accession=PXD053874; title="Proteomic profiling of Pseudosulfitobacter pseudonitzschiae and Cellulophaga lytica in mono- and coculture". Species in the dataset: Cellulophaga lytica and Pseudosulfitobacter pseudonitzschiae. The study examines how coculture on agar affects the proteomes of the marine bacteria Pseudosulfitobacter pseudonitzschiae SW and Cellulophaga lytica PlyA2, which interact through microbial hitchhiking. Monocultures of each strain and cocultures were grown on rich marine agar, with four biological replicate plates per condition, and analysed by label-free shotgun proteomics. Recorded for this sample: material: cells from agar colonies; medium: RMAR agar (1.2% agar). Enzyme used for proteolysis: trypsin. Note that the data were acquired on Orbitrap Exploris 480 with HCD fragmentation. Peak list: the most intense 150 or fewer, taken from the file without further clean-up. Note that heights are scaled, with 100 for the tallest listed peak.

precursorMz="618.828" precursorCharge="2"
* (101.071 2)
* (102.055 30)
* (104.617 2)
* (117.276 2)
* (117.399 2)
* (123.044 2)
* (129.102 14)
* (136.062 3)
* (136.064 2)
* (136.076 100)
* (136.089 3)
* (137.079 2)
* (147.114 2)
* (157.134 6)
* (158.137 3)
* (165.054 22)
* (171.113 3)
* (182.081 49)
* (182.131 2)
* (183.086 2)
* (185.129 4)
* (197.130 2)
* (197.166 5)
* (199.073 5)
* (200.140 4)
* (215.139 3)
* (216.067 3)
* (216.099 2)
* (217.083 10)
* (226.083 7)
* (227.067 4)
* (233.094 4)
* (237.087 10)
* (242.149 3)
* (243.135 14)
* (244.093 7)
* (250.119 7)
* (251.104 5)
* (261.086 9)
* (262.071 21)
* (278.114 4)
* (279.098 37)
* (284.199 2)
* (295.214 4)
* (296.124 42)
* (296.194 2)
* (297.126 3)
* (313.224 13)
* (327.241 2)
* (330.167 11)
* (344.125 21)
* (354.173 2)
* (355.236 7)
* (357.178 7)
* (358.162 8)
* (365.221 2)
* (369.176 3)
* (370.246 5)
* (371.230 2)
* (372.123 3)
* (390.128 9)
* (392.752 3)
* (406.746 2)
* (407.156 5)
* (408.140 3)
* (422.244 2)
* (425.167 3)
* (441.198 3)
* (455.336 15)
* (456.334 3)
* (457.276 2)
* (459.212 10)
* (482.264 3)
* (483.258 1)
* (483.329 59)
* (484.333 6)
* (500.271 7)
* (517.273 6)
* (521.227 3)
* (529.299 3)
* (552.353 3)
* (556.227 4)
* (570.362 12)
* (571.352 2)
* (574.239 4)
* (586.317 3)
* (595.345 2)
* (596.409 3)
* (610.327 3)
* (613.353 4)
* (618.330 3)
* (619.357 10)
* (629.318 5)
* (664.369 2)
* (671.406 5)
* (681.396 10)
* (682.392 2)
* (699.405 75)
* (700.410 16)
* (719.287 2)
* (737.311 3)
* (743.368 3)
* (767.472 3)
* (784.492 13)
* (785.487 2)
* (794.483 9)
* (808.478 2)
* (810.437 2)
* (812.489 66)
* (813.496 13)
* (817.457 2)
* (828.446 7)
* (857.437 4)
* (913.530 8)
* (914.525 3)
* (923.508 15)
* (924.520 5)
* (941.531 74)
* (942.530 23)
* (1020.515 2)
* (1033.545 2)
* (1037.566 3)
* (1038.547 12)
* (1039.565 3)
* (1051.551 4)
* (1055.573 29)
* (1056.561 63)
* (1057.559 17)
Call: KALGISELENY [confident]
PTMs: none
Formula: C55H89N13O19
Cleavages seen: 9 of 10
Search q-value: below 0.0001
Taxon: Cellulophaga lytica
Residues whose order the peaks leave open: K1-A2
Assigned peaks: 182.081 y1, 296.124 y2, 425.167 y3, 200.140 b2, 313.224 b3, 370.246 b4, 483.329 b5, 570.362 b6, 699.405 b7, 812.489 b8, 406.746 b8++, 941.531 b9, 1055.573 b10, 278.114 y2-H2O, 279.098 y2-NH3, 407.156 y3-H2O, 408.140 y3-NH3, 521.227 y4-NH3, 182.131 b2-H2O, 295.214 b3-H2O, 296.194 b3-NH3, 552.353 b6-H2O, 681.396 b7-H2O, 794.483 b8-H2O, 1037.566 b10-H2O, 1038.547 b10-NH3, 455.336 a5, 671.406 a7, 784.492 a8, 913.530 a9, 157.134 internal AL-CO, 171.113 internal LG, 185.129 internal AL, 199.073 internal SE-H2O, 215.139 internal EL-CO, 216.099 internal EN-CO, 217.083 internal SE, 226.083 internal EN-H2O, 242.149 internal ALG, 243.135 internal EL, 244.093 internal EN, 284.199 internal LGI, 330.167 internal ISE, 355.236 internal ALGI, 357.178 internal LEN, 371.230 internal LGIS, 459.212 internal SELE, 102.055 E immonium, 136.076 Y immonium, 137.079 Y immonium 13C, 183.086 y1 13C, 297.126 y2 13C, 484.333 b5 13C, 700.410 b7 13C, 813.496 b8 13C, 914.525 a9 13C, 942.530 b9 13C